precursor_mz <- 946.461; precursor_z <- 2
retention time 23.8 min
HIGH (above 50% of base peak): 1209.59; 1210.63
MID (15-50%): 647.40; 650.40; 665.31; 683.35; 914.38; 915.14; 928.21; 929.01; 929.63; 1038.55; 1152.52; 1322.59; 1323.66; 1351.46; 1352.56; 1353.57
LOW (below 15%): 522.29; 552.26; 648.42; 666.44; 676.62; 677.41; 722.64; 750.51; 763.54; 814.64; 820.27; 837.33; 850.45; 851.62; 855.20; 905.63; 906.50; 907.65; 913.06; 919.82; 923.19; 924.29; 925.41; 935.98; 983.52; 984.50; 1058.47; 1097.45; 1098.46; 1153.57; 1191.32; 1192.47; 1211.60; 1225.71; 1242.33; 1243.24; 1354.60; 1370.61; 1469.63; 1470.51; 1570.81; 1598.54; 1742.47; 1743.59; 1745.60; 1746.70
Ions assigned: 1209.59 = y11 | 1210.63 = y11 13C | 1352.56 = b13-H2O | 1322.59 = y12 | 1323.66 = y12 13C | 1038.55 = y9 | 650.40 = y5 | 683.35 = b6 | 665.31 = b6-H2O | 1152.52 = y10 | 850.45 = y7 | 1469.63 = y13 | 1192.47 = y11-NH3 | 1470.51 = y13 13C | 1745.60 = b16 | 1746.70 = b16 13C | 763.54 = y6 | 522.29 = y4 | 924.29 = b9-NH3 | 1153.57 = y10 13C | 1570.81 = y14 | 552.26 = b5-H2O | 851.62 = y7 13C | 923.19 = b9-H2O | 1598.54 = b15 | 1242.33 = b12 | 837.33 = b8-NH3 | 1225.71 = b12-NH3 | 925.41 = b9-NH3 13C | 1370.61 = b13
Top hit: M(+15.99)SSTFIGNSTSIQDLFK
Estimated confidence: 0.65
Alternatives: M(+15.99)SSTFIGNSTSIQDIFK (0.35)
The sequence fits with Ile and with Leu.

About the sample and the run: Protein cleavage by trypsin. The measurements were made on LTQ Orbitrap. Low-resolution MS/MS; allow 0.5 m/z on fragment masses.